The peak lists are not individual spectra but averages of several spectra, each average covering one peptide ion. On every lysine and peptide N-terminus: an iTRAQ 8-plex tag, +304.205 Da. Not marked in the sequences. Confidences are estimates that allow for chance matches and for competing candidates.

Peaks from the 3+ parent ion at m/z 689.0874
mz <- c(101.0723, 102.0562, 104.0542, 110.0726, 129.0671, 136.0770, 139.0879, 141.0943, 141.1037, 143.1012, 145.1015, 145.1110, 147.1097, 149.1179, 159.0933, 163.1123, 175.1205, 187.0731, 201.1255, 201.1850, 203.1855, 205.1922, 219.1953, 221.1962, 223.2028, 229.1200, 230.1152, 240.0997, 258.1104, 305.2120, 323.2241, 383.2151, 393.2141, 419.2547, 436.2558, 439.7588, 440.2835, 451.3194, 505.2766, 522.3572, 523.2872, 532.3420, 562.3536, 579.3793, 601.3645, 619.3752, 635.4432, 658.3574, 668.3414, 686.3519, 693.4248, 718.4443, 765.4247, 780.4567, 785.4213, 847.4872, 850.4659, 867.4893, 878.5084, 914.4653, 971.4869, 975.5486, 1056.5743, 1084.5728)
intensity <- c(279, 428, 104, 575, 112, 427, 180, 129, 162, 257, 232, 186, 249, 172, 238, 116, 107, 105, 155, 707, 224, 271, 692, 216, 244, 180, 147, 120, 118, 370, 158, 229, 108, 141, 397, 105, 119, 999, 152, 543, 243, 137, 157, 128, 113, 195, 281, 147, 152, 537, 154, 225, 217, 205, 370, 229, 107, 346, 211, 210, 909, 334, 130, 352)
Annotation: Q immonium 101.07; E immonium 102.06; intact tag 305.21; b1 419.25; y1 451.32; y2 522.36; b2 532.34; b3-H2O 601.36; b3 619.38; y3 635.44; b4 718.44; b5 847.49; b6 975.55
Matches:
1) NLSVEQLTQLIAK, probability 0.99
Formula: C78[13C]14H161N23[15N]2O27 | Monoisotopic mass: 2064.2404 Da | Cleavages seen: 9 of 12 | Organism: Escherichia coli | Order taken from the database: L7-L10

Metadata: Species: Escherichia coli. MS2 fragmentation method: HCD.